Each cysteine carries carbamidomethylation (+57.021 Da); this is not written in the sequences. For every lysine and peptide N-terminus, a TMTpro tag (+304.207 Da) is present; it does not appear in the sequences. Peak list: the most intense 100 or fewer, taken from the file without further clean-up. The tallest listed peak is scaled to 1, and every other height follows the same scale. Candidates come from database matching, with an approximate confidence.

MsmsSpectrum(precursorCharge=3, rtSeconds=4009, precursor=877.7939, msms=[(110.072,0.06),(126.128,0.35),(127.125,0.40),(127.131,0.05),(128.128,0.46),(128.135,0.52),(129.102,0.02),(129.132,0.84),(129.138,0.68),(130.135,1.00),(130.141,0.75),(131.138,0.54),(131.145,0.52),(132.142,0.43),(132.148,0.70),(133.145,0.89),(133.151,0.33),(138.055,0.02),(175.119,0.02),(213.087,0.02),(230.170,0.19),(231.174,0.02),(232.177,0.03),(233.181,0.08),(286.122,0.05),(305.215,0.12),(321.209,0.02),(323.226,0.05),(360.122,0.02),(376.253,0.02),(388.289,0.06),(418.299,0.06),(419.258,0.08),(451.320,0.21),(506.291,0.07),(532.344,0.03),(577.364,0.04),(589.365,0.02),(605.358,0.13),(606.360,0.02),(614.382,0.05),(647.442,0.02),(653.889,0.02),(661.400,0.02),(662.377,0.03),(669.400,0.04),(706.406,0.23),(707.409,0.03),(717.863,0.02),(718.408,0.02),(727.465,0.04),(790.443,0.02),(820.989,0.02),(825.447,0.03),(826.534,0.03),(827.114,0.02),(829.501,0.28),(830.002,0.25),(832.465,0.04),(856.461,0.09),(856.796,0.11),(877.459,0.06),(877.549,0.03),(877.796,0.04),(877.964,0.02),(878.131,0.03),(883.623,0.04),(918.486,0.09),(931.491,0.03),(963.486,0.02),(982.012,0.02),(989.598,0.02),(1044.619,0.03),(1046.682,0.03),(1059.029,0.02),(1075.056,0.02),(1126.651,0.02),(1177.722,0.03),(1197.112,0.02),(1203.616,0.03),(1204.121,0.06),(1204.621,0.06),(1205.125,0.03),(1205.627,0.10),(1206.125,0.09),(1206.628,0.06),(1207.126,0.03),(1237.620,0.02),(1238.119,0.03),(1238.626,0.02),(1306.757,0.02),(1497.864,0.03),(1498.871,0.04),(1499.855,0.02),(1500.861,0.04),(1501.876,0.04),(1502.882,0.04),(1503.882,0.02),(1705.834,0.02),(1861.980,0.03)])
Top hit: NSVTPDM[Oxidation]MEEMYKK [0.90]; NSVTPDMM[Oxidation]EEMYKK [0.05]
Too few site-determining ions to place the modification firmly.
Calculated monoisotopic mass: 2630.3576 Da | Backbone bonds with an ion: 11 of 13 | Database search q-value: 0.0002 | Taxon: Homo sapiens | Residues whose order the peaks leave open: P5-D6, M7-M8
Interpreted peaks under the best match: 451.320 -> y1, 883.623 -> y2, 1046.682 -> y3, 1177.722 -> y4, 589.365 -> y4++, 1306.757 -> y5, 653.889 -> y5++, 718.408 -> y6++, 963.486 -> y10++, 419.258 -> b1, 506.291 -> b2, 605.358 -> b3, 706.406 -> b4, 918.486 -> b6, 1861.980 -> y10-CH4SO, 931.491 -> y10-CH4SO++, 577.364 -> a3, 856.461 -> precursor-CH4SO+++, 877.796 -> precursor+++, 360.122 -> PDM[Oxidation] internal, 305.215 -> intact tag, 126.128 -> reporter ion, 127.125 -> reporter ion, 127.131 -> reporter ion, 128.128 -> reporter ion, 128.135 -> reporter ion, 129.132 -> reporter ion, 129.138 -> reporter ion, 130.135 -> reporter ion, 130.141 -> reporter ion, 131.138 -> reporter ion, 131.145 -> reporter ion, 132.142 -> reporter ion, 132.148 -> reporter ion, 133.145 -> reporter ion, 133.151 -> reporter ion, 606.360 -> b3 iso1, 707.409 -> b4 iso1, 856.796 -> precursor-CH4SO+++ iso1, 878.131 -> precursor+++ iso1

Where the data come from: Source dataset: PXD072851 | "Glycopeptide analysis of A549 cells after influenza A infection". Recorded for this sample: organism: Homo sapiens; influenza A virus; strain: A549; material: cells; fraction: F14. Proteins were proteolysed with trypsin. Dissociation method: HCD.